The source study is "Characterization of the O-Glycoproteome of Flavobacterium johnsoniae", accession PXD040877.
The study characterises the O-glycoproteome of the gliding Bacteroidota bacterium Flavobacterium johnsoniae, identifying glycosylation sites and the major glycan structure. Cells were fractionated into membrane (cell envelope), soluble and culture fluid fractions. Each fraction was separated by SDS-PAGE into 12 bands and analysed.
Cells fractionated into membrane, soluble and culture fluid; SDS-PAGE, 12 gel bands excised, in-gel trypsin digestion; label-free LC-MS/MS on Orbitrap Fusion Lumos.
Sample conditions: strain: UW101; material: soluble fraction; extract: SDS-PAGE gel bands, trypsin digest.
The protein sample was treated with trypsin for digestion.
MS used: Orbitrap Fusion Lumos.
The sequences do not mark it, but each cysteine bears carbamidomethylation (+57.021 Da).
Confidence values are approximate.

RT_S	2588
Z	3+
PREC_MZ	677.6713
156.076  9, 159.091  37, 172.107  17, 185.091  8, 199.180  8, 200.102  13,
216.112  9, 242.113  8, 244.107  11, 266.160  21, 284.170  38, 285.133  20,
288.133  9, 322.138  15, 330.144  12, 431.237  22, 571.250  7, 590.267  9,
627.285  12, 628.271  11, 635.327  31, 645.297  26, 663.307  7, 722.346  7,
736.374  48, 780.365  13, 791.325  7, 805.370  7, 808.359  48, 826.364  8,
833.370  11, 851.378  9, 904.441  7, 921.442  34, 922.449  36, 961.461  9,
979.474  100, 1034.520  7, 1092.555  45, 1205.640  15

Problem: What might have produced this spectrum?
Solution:
* QAFGTTGYLLGWTGFFHK | high

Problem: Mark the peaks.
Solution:
immonium W	159.091
a2	172.107
b2	200.102
internal-GW-CO	216.112
internal-GW	244.107
y2-H2O	266.160
y2	284.170
internal-FH	285.133
internal-WT	288.133
internal-TGY	322.138
b3-NH3	330.144
y3	431.237
y5	635.327
b7-H2O	645.297
b7	663.307
y6	736.374
b8-H2O	808.359
b8	826.364
y7-H2O	904.441
b9-H2O	921.442
y7	922.449
y8-H2O	961.461
y8	979.474
b10-H2O	1034.520
y9	1092.555
y10	1205.640

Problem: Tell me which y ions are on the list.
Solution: y2, y3, y5, y6, y7, y8, y9 and y10.

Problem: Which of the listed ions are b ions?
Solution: b2, b7 and b8.

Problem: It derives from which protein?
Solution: SnoaL-like domain-containing protein (Fjoh_2797, A5FG52), residues 122 to 139.